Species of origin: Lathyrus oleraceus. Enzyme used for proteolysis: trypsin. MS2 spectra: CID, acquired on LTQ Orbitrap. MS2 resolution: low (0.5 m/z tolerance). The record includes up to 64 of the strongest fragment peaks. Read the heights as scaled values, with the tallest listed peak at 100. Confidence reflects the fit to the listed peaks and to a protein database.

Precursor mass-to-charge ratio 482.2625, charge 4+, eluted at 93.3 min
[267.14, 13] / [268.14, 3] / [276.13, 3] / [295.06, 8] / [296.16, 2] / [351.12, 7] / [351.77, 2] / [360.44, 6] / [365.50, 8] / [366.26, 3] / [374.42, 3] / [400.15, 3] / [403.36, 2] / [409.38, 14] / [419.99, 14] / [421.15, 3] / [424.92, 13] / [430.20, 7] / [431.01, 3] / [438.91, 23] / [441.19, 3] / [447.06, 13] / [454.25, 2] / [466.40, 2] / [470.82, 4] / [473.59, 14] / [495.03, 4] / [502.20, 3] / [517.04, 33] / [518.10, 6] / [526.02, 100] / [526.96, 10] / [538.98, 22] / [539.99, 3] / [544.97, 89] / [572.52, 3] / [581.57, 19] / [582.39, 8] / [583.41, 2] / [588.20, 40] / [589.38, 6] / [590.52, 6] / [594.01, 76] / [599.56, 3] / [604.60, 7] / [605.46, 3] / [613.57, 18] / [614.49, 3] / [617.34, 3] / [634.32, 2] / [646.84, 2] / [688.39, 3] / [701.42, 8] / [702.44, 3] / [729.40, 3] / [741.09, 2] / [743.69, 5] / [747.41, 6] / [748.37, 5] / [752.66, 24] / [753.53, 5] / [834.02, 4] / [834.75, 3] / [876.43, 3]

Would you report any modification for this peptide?
No, there is none to report.

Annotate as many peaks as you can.
- 267.14: a2
- 295.06: b2
- 409.38: b10^3+
- 419.99: y7^2+
- 438.91: b7^2+
- 447.06: b11^3+
- 517.04: y4
- 518.10: y4 isotope
- 526.02: y9^2+
- 544.97: b9^2+
- 588.20: y5
- 589.38: y5 isotope
- 594.01: b15^3+ or y15^3+
- 613.57: b10^2+
- 634.32: b5
- 701.42: y6
- 702.44: y6 isotope
- 747.41: b6
- 752.66: y13^2+
- 876.43: b7

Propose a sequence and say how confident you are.
FFKPNLEPDHLAAWLK
Estimated confidence: firm, 99%

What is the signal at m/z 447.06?
Identity of m/z 447.06: b11^3+ - the first 11 residues (FFKPNLEPDHL), charge 3+.

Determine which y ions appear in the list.
y4, y5, y6, y7, y9 and y13.